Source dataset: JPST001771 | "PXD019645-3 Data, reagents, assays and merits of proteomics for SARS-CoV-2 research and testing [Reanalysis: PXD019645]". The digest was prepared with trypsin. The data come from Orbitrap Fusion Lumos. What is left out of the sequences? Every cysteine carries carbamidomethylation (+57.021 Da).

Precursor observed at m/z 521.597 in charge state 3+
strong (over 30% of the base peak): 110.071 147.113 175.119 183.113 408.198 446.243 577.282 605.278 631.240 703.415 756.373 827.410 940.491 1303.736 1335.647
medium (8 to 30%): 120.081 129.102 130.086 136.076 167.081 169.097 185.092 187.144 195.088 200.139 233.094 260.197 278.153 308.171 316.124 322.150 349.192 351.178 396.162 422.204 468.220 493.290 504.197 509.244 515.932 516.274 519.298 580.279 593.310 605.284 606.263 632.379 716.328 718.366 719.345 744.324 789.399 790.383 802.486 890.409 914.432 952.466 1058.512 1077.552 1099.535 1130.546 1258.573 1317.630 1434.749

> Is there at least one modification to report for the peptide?
None to report.

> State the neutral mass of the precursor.
By the relation M = (m/z − 1.00728) × 3, M is 1561.769 Da.

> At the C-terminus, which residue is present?
The residue is lysine (K).

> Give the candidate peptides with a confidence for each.
1. QVSNGHIAYFPAMK	very high

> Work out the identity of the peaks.
ion	m/z
y1	147.113
y2	278.153
y3	349.192
y4	446.243
y5	593.310
y6	756.373
y7	827.410
y8	940.491
y9	1077.552
y12	1335.647
y1-H2O	129.102
y1-NH3	130.086
y12-H2O	1317.630
b5-H2O	468.220
b6-H2O	605.278
b6-NH3	606.263
b7-H2O	718.366
b7-NH3	719.345
b8-H2O	789.399
b8-NH3	790.383
b9-H2O	952.466
b10-H2O	1099.535
a2	200.139
internal-PA	169.097
internal-GH	195.088
internal-GHI	308.171
internal-SNGH	396.162
immonium H	110.071
immonium F	120.081
immonium Y	136.076

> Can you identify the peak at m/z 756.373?
At m/z 756.373: y6, corresponding to the last 6 residues (YFPAMK), charge 1+.